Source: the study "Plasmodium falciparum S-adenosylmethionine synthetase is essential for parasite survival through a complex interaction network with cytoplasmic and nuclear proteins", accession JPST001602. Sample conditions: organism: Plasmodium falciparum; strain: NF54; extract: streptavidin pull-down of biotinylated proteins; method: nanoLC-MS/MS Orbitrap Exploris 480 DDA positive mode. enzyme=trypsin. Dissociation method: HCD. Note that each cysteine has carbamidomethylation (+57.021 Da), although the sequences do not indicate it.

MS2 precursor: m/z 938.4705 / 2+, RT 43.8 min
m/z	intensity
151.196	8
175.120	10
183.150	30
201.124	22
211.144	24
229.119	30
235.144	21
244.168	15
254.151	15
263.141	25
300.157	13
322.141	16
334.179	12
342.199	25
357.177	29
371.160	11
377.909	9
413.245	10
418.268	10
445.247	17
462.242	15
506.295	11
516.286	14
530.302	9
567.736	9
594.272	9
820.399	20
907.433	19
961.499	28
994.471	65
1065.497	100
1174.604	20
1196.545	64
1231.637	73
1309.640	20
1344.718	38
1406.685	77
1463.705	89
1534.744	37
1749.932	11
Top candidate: LDIAGPLMASSFSTYFR (almost certain, 99%)
Modifications: none
Chemical formula: C86H130N20O25S
Precursor error: +1.5 ppm
Bond coverage: 11 of 16
Neutral mass: 1874.926 Da
Annotation:
175.12	y1
183.15	int(PL-28)
201.12	a2
211.14	int(PL)
229.12	b2
300.16	int(DIA)
322.14	int(SSF)
342.20	b3
357.18	int(DIAG)
413.25	b4
820.40	y6
907.43	y7
994.47	y8
1065.50	y9
1196.55	y10
1309.64	y11
1406.69	y12
1463.71	y13
1534.74	y14